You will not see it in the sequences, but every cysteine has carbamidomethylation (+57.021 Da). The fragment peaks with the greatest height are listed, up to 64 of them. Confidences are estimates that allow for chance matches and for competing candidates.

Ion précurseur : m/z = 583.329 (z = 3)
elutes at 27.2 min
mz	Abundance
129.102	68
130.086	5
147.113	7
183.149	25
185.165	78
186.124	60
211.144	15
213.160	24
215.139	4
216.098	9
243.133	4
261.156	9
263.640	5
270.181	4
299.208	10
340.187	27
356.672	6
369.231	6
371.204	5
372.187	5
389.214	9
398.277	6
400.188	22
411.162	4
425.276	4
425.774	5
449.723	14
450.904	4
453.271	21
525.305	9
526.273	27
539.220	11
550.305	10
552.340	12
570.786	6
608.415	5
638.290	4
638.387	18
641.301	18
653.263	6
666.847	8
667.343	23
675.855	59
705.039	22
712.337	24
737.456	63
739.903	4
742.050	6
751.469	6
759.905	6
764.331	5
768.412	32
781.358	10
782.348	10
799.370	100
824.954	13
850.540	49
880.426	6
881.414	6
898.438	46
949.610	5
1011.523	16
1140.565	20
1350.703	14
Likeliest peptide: VLGKPIEIVSADHQNK 0.99
Modified residues: none | Elemental formula: C77H130N22O24 | Calculated mass: 1746.9628 Da | Intensity explained: 91% | Cleavages seen: 14 of 15 | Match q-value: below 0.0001 | Source protein: ABC transporter substrate-binding protein (H16_A3660, Q0K5K4) | Position in protein: 66-81 | Protein's organism: Cupriavidus necator | Observed mass: 1746.965 Da | Order not fixed by the main ion series: P5-I6
Annotation:
129.102: y1-H2O
130.086: y1-NH3
147.113: y1
183.149: int. PI-CO
185.165: a2
186.124: int. GK
211.144: int. PI
213.160: b2
215.139: int. IE-CO
243.133: int. IE
261.156: y2
263.640: y4^2
270.181: b3
299.208: int. LGK
340.187: int. PIE
356.672: y6^2
369.231: b7^2
371.204: y3-H2O
372.187: y3-NH3
389.214: y3
398.277: b4
400.188: y7^2
411.162: int. SADH
425.774: b8^2
449.723: y8^2
453.271: int. PIEI
526.273: y4
550.305: y15^3
552.340: int. PIEIV
570.786: y10^2
608.415: b6
641.301: y5
666.847: y12-H2O^2
667.343: y12-NH3^2
675.855: y12^2
712.337: y6
737.456: b7
739.903: y13^2
759.905: y14-NH3^2
768.412: y14^2
781.358: y7-H2O
782.348: y7-NH3
799.370: y7
824.954: y15^2
850.540: b8
880.426: y8-H2O
881.414: y8-NH3
898.438: y8
949.610: b9
1011.523: y9
1140.565: y10
1350.703: y12

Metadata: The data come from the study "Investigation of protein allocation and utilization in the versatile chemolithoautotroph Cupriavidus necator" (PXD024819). The sample comes from Cupriavidus necator H16. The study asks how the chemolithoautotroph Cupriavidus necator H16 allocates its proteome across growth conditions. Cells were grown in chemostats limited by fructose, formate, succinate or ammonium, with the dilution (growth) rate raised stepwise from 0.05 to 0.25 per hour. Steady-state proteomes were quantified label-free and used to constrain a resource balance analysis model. The sample: strain: H16 (DSM 428); genome: GCA_000009285.2; material: whole cells; setting: chemostat steady state; medium: minimal medium, ammonium limitation (fructose carbon source); dilution rate: 0.20 per hour. Proteolysis: trypsin. Peptides were fragmented with HCD and the spectra were recorded on Q Exactive HF.